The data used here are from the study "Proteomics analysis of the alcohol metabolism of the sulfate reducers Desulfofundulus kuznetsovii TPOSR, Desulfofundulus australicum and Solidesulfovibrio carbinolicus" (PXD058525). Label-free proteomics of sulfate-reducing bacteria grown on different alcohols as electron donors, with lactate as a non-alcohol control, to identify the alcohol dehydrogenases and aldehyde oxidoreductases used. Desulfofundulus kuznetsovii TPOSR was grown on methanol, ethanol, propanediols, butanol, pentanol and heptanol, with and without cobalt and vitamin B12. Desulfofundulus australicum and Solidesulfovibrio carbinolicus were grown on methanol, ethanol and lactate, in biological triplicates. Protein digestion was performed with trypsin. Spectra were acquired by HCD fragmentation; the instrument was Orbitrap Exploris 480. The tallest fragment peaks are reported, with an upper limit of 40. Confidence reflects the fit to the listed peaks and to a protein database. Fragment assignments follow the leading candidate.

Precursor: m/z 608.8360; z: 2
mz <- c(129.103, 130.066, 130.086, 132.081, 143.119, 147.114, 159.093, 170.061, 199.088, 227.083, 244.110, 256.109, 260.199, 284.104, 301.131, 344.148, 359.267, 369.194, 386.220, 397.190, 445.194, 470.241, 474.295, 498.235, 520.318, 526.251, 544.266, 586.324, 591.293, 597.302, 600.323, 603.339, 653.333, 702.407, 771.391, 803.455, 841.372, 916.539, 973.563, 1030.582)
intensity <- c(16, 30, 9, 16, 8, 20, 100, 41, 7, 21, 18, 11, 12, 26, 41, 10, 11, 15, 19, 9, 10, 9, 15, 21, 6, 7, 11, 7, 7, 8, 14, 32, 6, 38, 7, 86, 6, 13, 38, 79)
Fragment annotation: 147.114 -> y1, 260.199 -> y2, 359.267 -> y3, 474.295 -> y4, 603.339 -> y5, 702.407 -> y6, 803.455 -> y7, 916.539 -> y8, 973.563 -> y9, 1030.582 -> y10, 244.110 -> b2, 301.131 -> b3, 129.103 -> y1-H2O, 130.086 -> y1-NH3, 600.323 -> p-NH3^2, 344.148 -> int(VED), 445.194 -> int(TVED), 159.093 -> imm(W)
Leading candidate: WGGITVEDVIK
Probability correct: 99%
Theoretical neutral mass: 1215.6499 Da | Observed mass: 1215.657 Da | Order not shown by the fragments: none